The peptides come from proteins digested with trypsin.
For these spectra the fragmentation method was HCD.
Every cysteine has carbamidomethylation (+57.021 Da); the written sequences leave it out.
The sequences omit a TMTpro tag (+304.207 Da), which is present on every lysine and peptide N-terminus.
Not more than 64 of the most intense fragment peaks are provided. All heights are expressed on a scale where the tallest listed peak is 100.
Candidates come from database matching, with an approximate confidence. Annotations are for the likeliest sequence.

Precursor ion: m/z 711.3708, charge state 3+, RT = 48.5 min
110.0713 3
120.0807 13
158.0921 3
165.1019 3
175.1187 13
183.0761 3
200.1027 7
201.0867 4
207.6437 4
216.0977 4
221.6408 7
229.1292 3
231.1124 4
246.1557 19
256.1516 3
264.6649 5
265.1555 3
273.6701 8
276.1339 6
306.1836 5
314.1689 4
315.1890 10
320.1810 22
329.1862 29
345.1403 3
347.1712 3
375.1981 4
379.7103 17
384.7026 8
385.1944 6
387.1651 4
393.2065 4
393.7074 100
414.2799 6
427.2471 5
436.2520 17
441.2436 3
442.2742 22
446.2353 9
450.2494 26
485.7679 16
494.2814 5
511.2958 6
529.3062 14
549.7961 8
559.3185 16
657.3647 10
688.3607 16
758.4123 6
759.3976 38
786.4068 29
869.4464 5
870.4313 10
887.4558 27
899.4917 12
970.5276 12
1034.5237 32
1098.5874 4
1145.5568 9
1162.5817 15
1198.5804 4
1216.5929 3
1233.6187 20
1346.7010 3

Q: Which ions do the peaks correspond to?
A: y1 +R 175.1187 | y2 +A 246.1557 | y3 +E 375.1981 | y4 +A 446.2353 | y5 +L 559.3185 | y6 +E 688.3607 | y7 +A 759.3976 | y8 +Q 887.4558 | y9 +F 1034.5237 | y10 +Q 1162.5817 | y11 +A 1233.6187 | y12 +I 1346.7010 | b1 +H 442.2742 | b1^2 221.6408 | b2 +S 529.3062 | b2^2 265.1555 | b3 +Q 657.3647 | b3^2 329.1862 | b4 +E 786.4068 | b4^2 393.7074 | b5 +I 899.4917 | b5^2 450.2494 | b6 +A 970.5276 | b6^2 485.7679 | b7 +Q 1098.5874 | b7^2 549.7961 | y1-NH3 158.0921 | y2-NH3 229.1292 | y8-H2O 869.4464 | y8-NH3 870.4313 | y10-NH3 1145.5568 | y11-NH3 1216.5929 | b2-H2O 511.2958 | b2-H2O^2 256.1516 | b3-H2O^2 320.1810 | b4-H2O^2 384.7026 | b4-NH3^2 385.1944 | b5-H2O^2 441.2436 | a1 414.2799 | a4 758.4123 | internal AE-H2O 183.0761 | internal AQ 200.1027 | internal AE 201.0867 | internal SQ 216.0977 | internal QF 276.1339 | internal EIA 314.1689 | internal SQE 345.1403 | internal AQF 347.1712 | immonium H 110.0713 | immonium F 120.0807

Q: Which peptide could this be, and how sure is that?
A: HSQEIAQFQAELAEAR (99%)

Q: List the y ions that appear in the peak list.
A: y1, y2, y3, y4, y5, y6, y7, y8, y9, y10, y11 and y12.

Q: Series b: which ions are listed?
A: b1, b2, b3, b4, b5, b6 and b7.

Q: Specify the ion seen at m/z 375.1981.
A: m/z 375.1981 is assigned as y3, that is, the last 3 residues (EAR), charge 1+.